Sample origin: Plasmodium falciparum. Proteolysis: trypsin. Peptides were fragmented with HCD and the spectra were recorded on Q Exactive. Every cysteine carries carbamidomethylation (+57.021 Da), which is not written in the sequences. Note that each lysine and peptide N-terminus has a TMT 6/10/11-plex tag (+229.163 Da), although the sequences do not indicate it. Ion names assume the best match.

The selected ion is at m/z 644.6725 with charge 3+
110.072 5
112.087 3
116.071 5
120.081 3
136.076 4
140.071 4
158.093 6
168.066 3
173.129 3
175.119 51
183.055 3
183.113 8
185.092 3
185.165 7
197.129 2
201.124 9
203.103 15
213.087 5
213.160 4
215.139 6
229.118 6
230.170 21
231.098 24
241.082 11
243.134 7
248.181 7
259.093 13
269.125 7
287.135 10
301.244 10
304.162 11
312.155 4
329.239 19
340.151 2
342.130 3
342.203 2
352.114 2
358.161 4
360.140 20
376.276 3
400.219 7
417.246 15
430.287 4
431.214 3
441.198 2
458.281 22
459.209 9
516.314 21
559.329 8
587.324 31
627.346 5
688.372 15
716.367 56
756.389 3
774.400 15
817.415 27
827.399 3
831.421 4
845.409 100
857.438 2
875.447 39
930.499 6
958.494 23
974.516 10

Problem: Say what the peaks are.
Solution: 175.119: y1 +R | 304.162: y2 +E | 417.246: y3 +I | 516.314: y4 +V | 774.400: y6 +EE | 875.447: y7 +T | 974.516: y8 +V | 329.239: b1 +V | 458.281: b2 +E | 587.324: b3 +E | 716.367: b4 +E | 845.409: b5 +E | 958.494: b6 +L | 158.093: y1-NH3 | 287.135: y2-NH3 | 400.219: y3-NH3 | 627.346: y5-H2O | 756.389: y6-H2O | 857.438: y7-H2O | 827.399: b5-H2O | 301.244: a1 | 430.287: a2 | 559.329: a3 | 688.372: a4 | 817.415: a5 | 930.499: a6 | 173.129: VT-CO internal | 183.113: VT-H2O internal | 185.165: LV-CO internal | 201.124: VT internal | 203.103: TE-CO internal | 213.087: TE-H2O internal | 213.160: LV internal | 215.139: EL-CO internal | 229.118: EV internal | 231.098: TE internal | 241.082: EE-H2O internal | 243.134: EL internal | 259.093: EE internal | 340.151: EEV-H2O internal | 342.130: TEE-H2O internal | 342.203: ELV internal | 358.161: EEV internal | 360.140: TEE internal | 459.209: VTEE internal | 112.087: Imm-R-NH3 | 230.170: intact tag

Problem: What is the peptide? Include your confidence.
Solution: VEEEELVTEEVIER
Estimated confidence: 99%
Competing matches: nothing close